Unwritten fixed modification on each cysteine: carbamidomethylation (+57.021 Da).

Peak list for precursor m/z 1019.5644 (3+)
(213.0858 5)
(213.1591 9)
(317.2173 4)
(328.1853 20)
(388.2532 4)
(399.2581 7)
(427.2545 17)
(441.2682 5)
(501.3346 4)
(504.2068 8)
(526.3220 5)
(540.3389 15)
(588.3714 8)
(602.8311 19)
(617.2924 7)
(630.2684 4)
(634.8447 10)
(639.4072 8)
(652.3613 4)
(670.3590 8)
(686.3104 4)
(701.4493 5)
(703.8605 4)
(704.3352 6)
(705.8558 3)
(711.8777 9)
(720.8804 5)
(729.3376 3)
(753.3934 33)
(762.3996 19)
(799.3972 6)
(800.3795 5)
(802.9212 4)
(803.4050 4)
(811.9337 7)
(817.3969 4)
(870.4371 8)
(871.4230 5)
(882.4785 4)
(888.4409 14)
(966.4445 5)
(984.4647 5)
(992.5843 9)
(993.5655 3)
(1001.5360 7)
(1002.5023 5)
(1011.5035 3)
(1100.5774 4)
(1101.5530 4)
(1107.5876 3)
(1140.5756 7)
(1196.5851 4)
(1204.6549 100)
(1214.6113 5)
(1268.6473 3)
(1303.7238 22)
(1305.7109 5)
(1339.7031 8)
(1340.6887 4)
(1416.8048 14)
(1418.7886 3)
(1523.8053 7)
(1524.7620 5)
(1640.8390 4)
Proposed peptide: VLDVIVNEEEKATTVIVPDYQLSLAIGK
Assignment confidence: very high
Modifications: none
Theoretical neutral mass: 3055.6693 Da
Explained intensity: 69%
Bond coverage: 20 of 27
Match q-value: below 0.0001
Protein match: Transcription termination/antitermination protein NusA (nusA, A0ABM5LWM3)
Species: Bacillus atrophaeus
Residues the ladder does not order: V1-L2, N7-E8, T14-V15, Y20-Q21, I26-K28
Fragment matches: 213.0858 = internal PD, 213.1591 = b2, 317.2173 = y3, 328.1853 = b3, 388.2532 = y4, 399.2581 = a4, 427.2545 = b4, 441.2682 = internal LDVI, 501.3346 = y5, 504.2068 = internal PDYQ, 540.3389 = b5, 588.3714 = y6, 602.8311 = y11^2+, 617.2924 = internal PDYQL, 634.8447 = b11^2+, 639.4072 = b6, 652.3613 = y12^2+, 670.3590 = b12^2+, 701.4493 = y7, 711.8777 = b13-H2O^2+, 720.8804 = b13^2+, 762.3996 = b14-H2O^2+, 811.9337 = b15-H2O^2+, 882.4785 = b8, 992.5843 = y9, 1107.5876 = y10, 1140.5756 = b10, 1204.6549 = y11, 1303.7238 = y12, 1339.7031 = b12, 1416.8048 = y13, 1523.8053 = b14-H2O, 1524.7620 = b14-NH3

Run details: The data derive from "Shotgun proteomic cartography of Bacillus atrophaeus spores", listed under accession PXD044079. Taxonomy: Bacillus atrophaeus ATCC 9372. Experimental condition: strain: ATCC 9372; material: spores; extract: SDS-PAGE single band, trypsin digest. Enzyme used for proteolysis: trypsin. The peptides were measured on Q Exactive HF.